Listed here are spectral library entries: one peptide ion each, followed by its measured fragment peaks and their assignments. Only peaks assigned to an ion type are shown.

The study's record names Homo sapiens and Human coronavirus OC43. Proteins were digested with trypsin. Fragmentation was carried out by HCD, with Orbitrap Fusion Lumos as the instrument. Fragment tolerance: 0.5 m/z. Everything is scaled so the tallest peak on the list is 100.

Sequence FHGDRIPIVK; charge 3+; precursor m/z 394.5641
518.0	34 y9(2+)
469.2	31 b8(2+)
449.3	40 y8(2+)
412.5	79 b7(2+)
364.0	58 b6(2+)
345.8	87 y9(3+)
307.3	20 b5(2+)
285.2	52 b2 or y5(2+)
257.2	27 a2
246.2	43 y2
228.2	18 y2-H2O
147.1	83 y1
129.1	73 y1-H2O
120.1	100 imm(F)
110.1	75 imm(H)
Assignment confidence: 0.99